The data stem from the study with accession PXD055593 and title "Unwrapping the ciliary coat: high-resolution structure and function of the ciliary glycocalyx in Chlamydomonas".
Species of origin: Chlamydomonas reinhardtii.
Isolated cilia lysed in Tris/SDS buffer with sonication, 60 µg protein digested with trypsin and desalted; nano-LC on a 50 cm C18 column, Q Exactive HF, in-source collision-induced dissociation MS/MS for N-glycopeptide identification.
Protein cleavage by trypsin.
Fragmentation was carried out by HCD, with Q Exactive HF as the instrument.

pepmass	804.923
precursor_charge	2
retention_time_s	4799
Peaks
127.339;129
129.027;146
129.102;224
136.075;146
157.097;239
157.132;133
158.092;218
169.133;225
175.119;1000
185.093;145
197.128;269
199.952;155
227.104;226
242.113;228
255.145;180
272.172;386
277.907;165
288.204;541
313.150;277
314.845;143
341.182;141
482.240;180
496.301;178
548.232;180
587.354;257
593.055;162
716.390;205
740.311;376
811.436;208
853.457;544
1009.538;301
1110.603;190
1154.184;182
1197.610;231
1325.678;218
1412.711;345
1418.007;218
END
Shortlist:
- VPESAQSVSLDAHIR	very likely
PTMs: none
Chemical formula: C68H113N21O24
Calculated monoisotopic mass: 1607.8267 Da
Backbone bonds with an ion: 5 of 14
From protein: Uncharacterized protein (CHLRE_06g308000v5, A0A2K3DRH4)
Order taken from the database: V1-P2, E3-V8, S9-D11, A12-H13
Assignments: 158.092 (y1-NH3), 169.133 (a2), 175.119 (y1), 197.128 (b2), 288.204 (y2), 496.301 (y4), 811.436 (y7), 1412.711 (y13)